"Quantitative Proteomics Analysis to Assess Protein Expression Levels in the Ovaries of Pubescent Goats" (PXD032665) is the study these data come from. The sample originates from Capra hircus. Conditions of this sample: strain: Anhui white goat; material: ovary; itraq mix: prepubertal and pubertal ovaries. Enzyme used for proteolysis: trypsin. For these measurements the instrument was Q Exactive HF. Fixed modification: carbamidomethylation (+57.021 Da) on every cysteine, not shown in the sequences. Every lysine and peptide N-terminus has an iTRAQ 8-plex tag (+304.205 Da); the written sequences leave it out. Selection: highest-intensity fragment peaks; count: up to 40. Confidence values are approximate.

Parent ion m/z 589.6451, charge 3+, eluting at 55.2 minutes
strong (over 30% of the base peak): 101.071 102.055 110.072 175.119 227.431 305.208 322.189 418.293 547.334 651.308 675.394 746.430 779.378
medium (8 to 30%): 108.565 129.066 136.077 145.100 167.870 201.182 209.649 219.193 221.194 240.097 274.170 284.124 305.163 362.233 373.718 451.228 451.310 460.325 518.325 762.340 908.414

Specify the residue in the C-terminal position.
R, arginine.

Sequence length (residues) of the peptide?
It has 12 residues.

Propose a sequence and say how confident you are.
LEQALEQAEEFR
Probability correct: 99%

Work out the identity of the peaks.
101.071 -> imm. Q, 102.055 -> imm. E, 175.119 -> y1, 305.163 -> y2-NH3, 322.189 -> y2, 418.293 -> b1, 451.228 -> y3, 547.334 -> b2, 651.308 -> y5, 675.394 -> b3, 746.430 -> b4, 762.340 -> y6-NH3, 779.378 -> y6, 908.414 -> y7